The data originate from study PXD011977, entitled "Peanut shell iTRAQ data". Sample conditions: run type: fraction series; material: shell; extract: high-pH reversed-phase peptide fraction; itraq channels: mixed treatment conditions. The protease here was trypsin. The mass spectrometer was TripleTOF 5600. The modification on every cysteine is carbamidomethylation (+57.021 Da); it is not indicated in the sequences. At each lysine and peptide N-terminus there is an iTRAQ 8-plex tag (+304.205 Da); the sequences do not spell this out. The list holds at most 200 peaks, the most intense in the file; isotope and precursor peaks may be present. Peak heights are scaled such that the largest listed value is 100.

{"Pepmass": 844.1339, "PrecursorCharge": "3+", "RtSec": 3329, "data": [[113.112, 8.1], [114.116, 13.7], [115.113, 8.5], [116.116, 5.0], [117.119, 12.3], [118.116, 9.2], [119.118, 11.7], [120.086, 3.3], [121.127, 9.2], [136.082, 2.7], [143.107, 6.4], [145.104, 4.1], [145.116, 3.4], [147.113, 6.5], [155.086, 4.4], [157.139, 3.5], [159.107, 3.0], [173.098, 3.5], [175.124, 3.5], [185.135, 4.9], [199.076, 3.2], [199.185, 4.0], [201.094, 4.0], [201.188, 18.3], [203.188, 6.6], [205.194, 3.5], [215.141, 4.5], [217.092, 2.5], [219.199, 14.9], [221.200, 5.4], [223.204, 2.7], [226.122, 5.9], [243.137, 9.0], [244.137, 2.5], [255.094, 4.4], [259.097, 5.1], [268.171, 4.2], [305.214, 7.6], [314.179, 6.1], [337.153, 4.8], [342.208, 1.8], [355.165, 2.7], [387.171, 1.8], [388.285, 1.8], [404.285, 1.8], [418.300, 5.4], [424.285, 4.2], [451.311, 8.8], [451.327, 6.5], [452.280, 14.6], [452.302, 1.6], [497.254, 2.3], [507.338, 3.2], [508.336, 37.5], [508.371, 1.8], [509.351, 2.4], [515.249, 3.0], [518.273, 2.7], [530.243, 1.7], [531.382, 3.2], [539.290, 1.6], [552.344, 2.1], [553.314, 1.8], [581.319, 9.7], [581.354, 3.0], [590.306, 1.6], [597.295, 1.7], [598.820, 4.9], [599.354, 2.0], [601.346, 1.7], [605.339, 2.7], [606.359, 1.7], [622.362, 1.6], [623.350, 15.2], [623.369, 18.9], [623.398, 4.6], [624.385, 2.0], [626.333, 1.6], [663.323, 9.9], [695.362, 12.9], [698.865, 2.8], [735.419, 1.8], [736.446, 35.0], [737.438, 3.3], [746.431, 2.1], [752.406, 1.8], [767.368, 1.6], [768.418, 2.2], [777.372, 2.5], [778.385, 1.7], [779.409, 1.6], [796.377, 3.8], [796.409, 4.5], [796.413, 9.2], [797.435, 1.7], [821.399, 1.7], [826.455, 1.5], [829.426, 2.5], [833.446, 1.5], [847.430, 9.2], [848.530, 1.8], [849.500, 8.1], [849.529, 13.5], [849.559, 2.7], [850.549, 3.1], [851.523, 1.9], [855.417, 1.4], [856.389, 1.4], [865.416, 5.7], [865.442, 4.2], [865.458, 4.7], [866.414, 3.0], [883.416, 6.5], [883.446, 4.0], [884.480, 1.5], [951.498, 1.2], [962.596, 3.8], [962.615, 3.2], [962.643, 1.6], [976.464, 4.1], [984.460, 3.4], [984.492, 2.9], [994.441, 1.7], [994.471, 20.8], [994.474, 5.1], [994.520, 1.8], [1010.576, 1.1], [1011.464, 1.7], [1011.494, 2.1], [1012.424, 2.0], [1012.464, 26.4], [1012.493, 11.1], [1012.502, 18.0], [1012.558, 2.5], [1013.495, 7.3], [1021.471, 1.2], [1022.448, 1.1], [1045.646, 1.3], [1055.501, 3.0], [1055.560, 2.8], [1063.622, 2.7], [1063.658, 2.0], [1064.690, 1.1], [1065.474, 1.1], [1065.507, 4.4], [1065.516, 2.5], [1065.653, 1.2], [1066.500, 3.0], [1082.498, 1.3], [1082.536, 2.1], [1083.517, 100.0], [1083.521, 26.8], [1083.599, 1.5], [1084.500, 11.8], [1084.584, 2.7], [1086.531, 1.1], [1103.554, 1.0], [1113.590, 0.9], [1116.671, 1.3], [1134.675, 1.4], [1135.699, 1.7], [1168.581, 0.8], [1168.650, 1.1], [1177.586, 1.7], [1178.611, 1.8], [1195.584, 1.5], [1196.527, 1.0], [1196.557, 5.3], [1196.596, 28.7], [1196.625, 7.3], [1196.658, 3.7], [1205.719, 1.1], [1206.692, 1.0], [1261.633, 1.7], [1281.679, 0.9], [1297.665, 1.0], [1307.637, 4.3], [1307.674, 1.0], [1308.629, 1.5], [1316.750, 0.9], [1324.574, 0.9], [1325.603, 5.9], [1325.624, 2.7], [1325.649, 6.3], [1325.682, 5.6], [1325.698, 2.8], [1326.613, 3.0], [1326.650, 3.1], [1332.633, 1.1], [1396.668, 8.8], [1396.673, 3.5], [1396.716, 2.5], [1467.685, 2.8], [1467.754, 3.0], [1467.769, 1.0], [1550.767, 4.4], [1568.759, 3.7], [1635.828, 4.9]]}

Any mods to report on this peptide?
Negative.

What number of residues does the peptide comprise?
Its length is 18 residues.

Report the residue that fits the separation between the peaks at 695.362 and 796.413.
Observed 101.051, residue mass 101.048, matched to threonine (T).

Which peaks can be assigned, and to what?
| m/z | ion |
|---|---|
| 451.311 | y1 +K |
| 508.336 | y2 +G |
| 623.369 | y3 +D |
| 736.446 | y4 +I |
| 849.529 | y5 +L |
| 962.615 | y6 +L |
| 1063.658 | y7 +T |
| 1134.675 | y8 +A |
| 1205.719 | y9 +A |
| 452.280 | b1 +F |
| 581.319 | b2 +E |
| 695.362 | b3 +N |
| 796.413 | b4 +T |
| 883.446 | b5 +S |
| 1012.493 | b6 +E |
| 1083.521 | b7 +A |
| 1196.596 | b8 +L |
| 1325.649 | b9 +E |
| 1396.673 | b10 +A |
| 1568.759 | b12 +AT |
| 1045.646 | y7-H2O |
| 1116.671 | y8-H2O |
| 1316.750 | y10-H2O |
| 865.442 | b5-H2O |
| 994.474 | b6-H2O |
| 1065.507 | b7-H2O |
| 1178.611 | b8-H2O |
| 1307.637 | b9-H2O |
| 1550.767 | b12-H2O |
| 424.285 | a1 |
| 768.418 | a4 |
| 984.492 | a6 |
| 113.112 | tag reporter |
| 114.116 | tag reporter |
| 115.113 | tag reporter |
| 116.116 | tag reporter |
| 117.119 | tag reporter |
| 118.116 | tag reporter |
| 119.118 | tag reporter |
| 1013.495 | b6 iso1 |

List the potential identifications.
FENTSEALEAATLLIDGK [99%]

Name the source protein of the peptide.
Nop domain-containing protein (Ahy_A03g016320, A0A445E2V1), residues 50 to 67 (shared; other genes: 1).

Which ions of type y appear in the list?
y1, y2, y3, y4, y5, y6, y7, y8 and y9.

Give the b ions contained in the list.
b1, b2, b3, b4, b5, b6, b7, b8, b9, b10 and b12.